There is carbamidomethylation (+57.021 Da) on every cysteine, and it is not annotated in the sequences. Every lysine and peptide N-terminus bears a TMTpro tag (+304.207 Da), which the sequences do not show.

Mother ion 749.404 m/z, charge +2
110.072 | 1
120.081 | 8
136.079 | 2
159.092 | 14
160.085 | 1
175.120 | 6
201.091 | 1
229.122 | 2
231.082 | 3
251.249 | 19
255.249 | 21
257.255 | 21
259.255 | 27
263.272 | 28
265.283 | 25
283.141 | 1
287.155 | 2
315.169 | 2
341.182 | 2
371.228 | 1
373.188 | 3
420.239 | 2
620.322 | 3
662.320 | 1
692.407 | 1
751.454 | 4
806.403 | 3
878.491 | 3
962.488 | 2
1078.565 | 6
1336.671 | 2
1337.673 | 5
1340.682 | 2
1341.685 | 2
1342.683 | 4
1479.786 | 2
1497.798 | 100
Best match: DAEWVGFITR 90%
Molecular formula: C63[13C]7H105N15[15N]2O19 | Share of listed intensity explained: 44% | Bond coverage: 5 of 9 | Protein match: Acid ceramidase (Asah1, A0A9J7EZ11) | Protein positions: 300-309 | Taxon: Cricetulus griseus | Neutral mass: 1496.793 Da | Stretches of unproven order: A2-E3, V5-G6, F7-T9
Labelled peaks: 175.12 = y(1), 692.41 = y(6), 878.49 = y(7), 1078.57 = y(9), 420.24 = b(1), 620.32 = b(3), 806.40 = b(4), 962.49 = b(6), 1497.80 = prec, 120.08 = immonium F, 159.09 = immonium W

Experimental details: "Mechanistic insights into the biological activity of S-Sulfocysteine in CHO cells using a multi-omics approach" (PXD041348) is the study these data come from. Organism of origin: Cricetulus griseus. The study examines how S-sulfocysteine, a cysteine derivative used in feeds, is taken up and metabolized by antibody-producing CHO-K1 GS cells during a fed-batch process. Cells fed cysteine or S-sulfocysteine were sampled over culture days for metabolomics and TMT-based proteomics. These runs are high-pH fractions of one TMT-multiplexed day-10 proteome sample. Cleaved with trypsin. The experiment used timsTOF Pro as its mass spectrometer.